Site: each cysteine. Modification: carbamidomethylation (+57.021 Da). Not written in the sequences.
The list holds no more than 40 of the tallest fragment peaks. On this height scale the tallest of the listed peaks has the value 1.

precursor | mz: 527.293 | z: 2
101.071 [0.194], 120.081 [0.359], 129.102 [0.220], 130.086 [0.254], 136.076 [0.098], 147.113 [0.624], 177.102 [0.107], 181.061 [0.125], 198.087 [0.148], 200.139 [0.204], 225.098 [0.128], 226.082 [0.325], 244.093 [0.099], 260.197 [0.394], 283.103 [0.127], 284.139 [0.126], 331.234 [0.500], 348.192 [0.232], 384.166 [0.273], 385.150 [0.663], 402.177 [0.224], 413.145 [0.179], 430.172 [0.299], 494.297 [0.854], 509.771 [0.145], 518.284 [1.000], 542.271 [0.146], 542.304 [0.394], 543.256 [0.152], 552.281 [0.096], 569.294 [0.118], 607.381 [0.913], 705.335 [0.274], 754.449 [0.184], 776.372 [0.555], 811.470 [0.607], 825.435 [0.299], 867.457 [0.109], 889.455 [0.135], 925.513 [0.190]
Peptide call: QNGFLYAIK, 0.99
Modified residues: none
Calculated mass: 1052.5655 Da
Backbone bonds with an ion: 8 of 8
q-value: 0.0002
Residues whose order the peaks leave open: none
Fragment assignments: a1 at 101.07; immonium F at 120.08; y1-H2O at 129.10; y1-NH3 at 130.09; immonium Y at 136.08; y1 at 147.11; b2-H2O at 225.10; b2-NH3 at 226.08; y2 at 260.20; b3-NH3 at 283.10; y3 at 331.23; internal LYA at 348.19; b4-NH3 at 430.17; y4 at 494.30; parent-H2O^2 at 518.28; b5-H2O at 542.27; b5-NH3 at 543.26; y5 at 607.38; b6-H2O at 705.34; y6 at 754.45; b7-H2O at 776.37; y7 at 811.47; b8-H2O at 889.46; y8 at 925.51

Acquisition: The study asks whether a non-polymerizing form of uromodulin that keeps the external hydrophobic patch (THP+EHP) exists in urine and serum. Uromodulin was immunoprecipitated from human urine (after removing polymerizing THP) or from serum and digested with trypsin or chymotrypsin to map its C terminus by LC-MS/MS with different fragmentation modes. Conditions of this sample: organism: Homo sapiens; method: Orbitrap Fusion Lumos, trypsin digest, EThcD. Enzymatic digestion was performed using trypsin. The peptide ions were fragmented by HCD.